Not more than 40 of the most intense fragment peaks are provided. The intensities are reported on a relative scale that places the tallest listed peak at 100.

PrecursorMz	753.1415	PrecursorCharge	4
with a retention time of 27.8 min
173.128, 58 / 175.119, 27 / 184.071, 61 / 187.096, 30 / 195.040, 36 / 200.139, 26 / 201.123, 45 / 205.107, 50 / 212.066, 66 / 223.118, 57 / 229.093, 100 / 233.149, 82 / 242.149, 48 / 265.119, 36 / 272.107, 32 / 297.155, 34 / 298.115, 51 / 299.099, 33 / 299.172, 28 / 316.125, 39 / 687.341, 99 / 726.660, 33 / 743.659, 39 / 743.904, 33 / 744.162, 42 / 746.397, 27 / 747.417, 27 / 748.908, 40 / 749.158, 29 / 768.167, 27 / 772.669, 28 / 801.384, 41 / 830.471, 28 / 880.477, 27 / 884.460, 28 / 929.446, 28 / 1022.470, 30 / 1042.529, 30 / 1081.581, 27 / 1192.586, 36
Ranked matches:
* NNSLQYQLHKDTMVKQGSNVKSIYTL [0.60]
Peak assignments: [(212.07, "b2-NH3"), (229.09, "b2"), (233.15, "y2"), (298.12, "b3-H2O"), (299.10, "b3-NH3"), (316.13, "b3"), (1081.58, "y10")]

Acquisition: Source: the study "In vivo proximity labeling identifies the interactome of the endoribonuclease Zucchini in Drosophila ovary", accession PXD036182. Sample from Drosophila melanogaster. Conditions of this sample: material: ovary; genotype: transgenic Zucchini-TurboID; treatment: bait: Zucchini-TurboID; extract: streptavidin-enriched biotinylated peptides. Digested with trypsin. The spectra come from Orbitrap Eclipse, and fragmentation was by HCD.